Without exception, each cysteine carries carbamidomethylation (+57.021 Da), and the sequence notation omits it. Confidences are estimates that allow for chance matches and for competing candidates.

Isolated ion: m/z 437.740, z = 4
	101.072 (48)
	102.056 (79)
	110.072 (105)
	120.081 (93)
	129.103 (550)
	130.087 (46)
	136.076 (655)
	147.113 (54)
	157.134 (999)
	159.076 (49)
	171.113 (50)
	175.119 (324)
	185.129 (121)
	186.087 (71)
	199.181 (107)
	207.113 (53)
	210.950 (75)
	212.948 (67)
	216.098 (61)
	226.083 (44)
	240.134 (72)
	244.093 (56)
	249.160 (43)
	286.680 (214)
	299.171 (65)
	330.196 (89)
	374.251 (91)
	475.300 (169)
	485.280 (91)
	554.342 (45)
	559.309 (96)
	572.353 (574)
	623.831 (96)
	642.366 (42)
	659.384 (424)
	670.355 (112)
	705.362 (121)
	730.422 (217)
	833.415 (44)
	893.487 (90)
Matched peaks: [(175.119, "y1"), (374.251, "y3"), (475.300, "y4"), (572.353, "y5"), (286.680, "y5++"), (659.384, "y6"), (330.196, "y6++"), (730.422, "y7"), (893.487, "y8"), (185.129, "b2"), (299.171, "b3"), (554.342, "y5-H2O"), (157.134, "a2"), (159.076, "int(AS)"), (171.113, "int(LG)"), (216.098, "int(NE-CO)"), (226.083, "int(NE-H2O)"), (244.093, "int(NE)"), (102.056, "imm. E"), (136.076, "imm. Y")]
Shortlist:
1. AINEKLGQ[Deamidated]YASPTAKR, probability 0.55
2. AIN[Deamidated]EKLGQYASPTAKR, probability 0.40
The site of the modification is ambiguous.

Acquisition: In terms of species, the sample is from Homo sapiens. Experimental condition: material: PBMC supernatant (secretome). The digesting enzyme was trypsin. Fragmentation technique: HCD.